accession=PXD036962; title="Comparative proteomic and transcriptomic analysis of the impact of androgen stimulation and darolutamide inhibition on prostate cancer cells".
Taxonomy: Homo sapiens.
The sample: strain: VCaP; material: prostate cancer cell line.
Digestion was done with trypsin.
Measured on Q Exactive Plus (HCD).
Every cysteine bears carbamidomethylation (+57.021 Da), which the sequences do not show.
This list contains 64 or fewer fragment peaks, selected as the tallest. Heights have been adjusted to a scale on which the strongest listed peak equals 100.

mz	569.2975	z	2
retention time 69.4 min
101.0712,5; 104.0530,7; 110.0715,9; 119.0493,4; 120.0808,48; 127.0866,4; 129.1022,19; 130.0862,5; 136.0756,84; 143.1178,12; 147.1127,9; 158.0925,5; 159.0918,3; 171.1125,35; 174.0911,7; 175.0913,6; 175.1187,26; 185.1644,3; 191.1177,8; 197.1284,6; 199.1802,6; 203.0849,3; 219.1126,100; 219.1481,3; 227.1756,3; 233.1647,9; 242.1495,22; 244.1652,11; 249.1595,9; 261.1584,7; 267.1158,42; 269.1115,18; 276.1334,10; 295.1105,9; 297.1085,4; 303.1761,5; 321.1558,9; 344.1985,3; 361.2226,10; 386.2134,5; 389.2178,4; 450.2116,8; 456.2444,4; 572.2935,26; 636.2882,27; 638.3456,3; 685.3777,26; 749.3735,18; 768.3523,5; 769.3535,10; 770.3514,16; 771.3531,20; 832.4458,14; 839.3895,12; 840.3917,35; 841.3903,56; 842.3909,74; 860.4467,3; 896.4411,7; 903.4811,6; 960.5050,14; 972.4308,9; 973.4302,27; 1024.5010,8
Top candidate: LGAFLWM[Oxidation]QR
P(correct): 0.99
Other possibilities: none
Modifications: oxidation on M7; Elemental formula: C53H80N14O12S; Precursor error: +0.3 ppm; Intensity explained: 34%; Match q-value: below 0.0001; Measured neutral mass: 1136.580 Da; Residues the ladder does not order: none
Annotated peaks:
| m/z | ion |
|---|---|
| 101.0712 | Imm-Q |
| 104.0530 | Imm-M |
| 120.0808 | Imm-F |
| 143.1178 | a2 |
| 158.0925 | y1-NH3 |
| 159.0918 | Imm-W |
| 171.1125 | b2 |
| 175.1187 | y1 |
| 242.1495 | b3 |
| 276.1334 | int GAF |
| 303.1761 | y2 |
| 361.2226 | a4 |
| 386.2134 | y3-CH4SO |
| 389.2178 | b4 |
| 450.2116 | y3 |
| 572.2935 | y4-CH4SO |
| 636.2882 | y4 |
| 685.3777 | y5-CH4SO |
| 749.3735 | y5 |
| 832.4458 | y6-CH4SO |
| 896.4411 | y6 |
| 903.4811 | y7-CH4SO |
| 960.5050 | y8-CH4SO |
| 1024.5010 | y8 |